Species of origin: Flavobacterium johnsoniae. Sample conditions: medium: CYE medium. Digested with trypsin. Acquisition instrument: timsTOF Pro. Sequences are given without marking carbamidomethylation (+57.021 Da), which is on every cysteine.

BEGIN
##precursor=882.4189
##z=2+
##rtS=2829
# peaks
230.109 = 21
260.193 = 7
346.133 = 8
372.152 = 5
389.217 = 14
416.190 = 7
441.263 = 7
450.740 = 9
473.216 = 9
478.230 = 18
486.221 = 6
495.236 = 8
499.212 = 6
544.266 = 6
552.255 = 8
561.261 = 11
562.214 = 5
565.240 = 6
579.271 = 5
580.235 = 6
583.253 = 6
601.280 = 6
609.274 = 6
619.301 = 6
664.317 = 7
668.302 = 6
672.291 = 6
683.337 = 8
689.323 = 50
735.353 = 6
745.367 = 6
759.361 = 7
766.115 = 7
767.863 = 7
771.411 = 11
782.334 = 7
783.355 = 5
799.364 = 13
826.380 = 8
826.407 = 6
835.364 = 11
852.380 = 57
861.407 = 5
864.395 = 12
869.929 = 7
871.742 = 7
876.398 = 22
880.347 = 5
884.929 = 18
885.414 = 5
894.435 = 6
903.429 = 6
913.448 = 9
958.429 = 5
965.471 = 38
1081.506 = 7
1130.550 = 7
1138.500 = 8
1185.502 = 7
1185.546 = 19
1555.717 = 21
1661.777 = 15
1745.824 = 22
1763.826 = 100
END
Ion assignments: {"y4": 389.217, "y7": 689.323, "y8": 852.380, "y9": 965.471, "y11": 1185.546, "y14++": 767.863, "b2": 230.109, "b4": 478.230, "b5": 579.271, "b7": 799.364, "y5-H2O": 486.221, "y7-NH3": 672.291, "y8-NH3": 835.364, "y14-NH3++": 759.361, "b5-H2O": 561.261, "b7-NH3": 782.334, "b8-H2O": 894.435, "parent": 1763.826, "int. GQDA": 372.152}
Interpretation: TQFTTGYIYGQDANGK (confidence 90%)
Intensity explained: 52%
Bond coverage: 7 of 15
Order not shown by the fragments: T1-Q2, F3-T4, G6-Y7, G10-D12, A13-K16